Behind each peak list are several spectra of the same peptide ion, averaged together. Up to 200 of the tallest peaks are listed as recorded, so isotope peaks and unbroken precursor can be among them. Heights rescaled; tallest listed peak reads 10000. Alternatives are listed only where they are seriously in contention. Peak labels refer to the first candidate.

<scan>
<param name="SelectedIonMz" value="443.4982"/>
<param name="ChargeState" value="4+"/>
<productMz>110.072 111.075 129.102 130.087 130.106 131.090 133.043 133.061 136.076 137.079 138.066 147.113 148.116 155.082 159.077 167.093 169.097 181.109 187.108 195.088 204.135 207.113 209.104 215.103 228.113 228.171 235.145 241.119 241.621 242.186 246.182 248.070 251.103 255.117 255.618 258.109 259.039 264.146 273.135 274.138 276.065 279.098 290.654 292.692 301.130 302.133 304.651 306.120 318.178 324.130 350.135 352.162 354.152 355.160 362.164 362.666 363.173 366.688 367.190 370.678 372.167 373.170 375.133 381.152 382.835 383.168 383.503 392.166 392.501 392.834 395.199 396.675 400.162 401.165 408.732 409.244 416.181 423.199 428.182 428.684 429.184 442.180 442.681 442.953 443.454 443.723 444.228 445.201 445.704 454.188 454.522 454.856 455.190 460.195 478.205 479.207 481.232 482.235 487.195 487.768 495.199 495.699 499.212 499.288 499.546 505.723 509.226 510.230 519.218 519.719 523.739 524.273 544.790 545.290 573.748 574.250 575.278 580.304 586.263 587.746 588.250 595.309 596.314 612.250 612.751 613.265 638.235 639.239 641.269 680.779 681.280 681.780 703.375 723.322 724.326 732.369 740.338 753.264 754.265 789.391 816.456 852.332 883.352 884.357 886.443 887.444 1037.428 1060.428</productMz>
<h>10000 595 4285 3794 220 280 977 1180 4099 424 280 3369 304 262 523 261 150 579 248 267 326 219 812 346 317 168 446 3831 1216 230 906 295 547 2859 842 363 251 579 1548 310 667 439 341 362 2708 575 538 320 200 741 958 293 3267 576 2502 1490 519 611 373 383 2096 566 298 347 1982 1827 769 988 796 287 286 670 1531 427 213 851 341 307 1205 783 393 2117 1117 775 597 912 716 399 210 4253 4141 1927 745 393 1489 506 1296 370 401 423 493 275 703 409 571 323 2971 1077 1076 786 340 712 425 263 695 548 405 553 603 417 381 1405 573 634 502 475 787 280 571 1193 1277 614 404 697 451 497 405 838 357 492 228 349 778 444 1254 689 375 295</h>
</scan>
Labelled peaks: 129.102: y1-H2O, 130.087: y1-NH3, 130.106: y1-H2O isotope, 131.090: y1-NH3 isotope, 147.113: y1, 148.116: y1 isotope, 187.108: y2-NH3, 204.135: y2, 242.186: b2, 318.178: y3, 408.732: y7²⁺, 487.768: y9²⁺, 499.288: b4, 544.790: y10²⁺, 545.290: y10²⁺ isotope, 575.278: y5, 580.304: y11²⁺, 703.375: y6, 816.456: y7
What it could be:
* LKQELANGTLKQENGK | 0.90
Mods: none | Formula: C75H131N23O26 | Backbone bonds with an ion: 11 of 15 | Protein match: Multidrug efflux pump subunit AcrA (acrA, P0AE06) | Protein positions: 226-241 | Stretches of unproven order: L1-K2, Q3-E4, G8-T9, Q12-E13

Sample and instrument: The sample under study is from Escherichia coli. The method of fragmentation was HCD.